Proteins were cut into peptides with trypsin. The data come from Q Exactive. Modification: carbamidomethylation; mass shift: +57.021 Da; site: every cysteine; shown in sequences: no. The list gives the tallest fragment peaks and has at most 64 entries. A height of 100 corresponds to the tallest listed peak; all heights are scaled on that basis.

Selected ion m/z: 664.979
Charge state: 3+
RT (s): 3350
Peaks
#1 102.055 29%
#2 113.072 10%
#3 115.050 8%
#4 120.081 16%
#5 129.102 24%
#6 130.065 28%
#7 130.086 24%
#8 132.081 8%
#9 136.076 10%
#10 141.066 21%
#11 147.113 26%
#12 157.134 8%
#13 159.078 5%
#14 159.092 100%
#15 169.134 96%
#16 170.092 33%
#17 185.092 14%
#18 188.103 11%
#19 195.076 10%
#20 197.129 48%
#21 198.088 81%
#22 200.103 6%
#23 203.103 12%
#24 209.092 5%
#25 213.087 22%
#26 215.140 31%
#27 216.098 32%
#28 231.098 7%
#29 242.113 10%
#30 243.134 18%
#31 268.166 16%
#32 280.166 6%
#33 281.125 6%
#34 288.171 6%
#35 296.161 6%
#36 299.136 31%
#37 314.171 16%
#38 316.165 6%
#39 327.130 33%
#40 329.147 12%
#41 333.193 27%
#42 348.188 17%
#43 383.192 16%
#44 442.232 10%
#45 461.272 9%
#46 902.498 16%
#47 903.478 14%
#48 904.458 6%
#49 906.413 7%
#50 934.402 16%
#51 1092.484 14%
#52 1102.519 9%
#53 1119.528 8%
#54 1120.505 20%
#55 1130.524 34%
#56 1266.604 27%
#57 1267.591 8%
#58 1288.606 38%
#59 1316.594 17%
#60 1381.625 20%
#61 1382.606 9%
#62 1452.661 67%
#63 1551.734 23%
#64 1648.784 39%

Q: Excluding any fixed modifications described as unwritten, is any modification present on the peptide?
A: The answer is no.

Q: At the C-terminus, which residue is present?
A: K = lysine.

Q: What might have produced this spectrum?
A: GGTEPVADFTDRNNWWK (confident)

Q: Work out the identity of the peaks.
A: 102.055 immonium E; 115.050 b2; 120.081 immonium F; 129.102 y1-H2O; 130.086 y1-NH3; 141.066 int(GT-H2O); 147.113 y1; 159.078 int(GT); 159.092 immonium W; 169.134 int(PV-CO); 188.103 a3; 197.129 int(PV); 198.088 b3-H2O; 203.103 int(TE-CO); 213.087 int(TE-H2O); 216.098 b3; 231.098 int(TE); 268.166 int(PVA); 316.165 y2-NH3; 327.130 b4-H2O; 333.193 y2; 383.192 int(PVAD); 1102.519 y8-NH3; 1119.528 y8; 1266.604 y9; 1381.625 y10; 1452.661 y11; 1551.734 y12; 1648.784 y13
Likely co-fragmented peptide: ELAIAQEIISNK (2+, m/z 664.88): 243.134 b2; 314.171 b3; 348.188 y3; 461.272 y4; 902.498 y8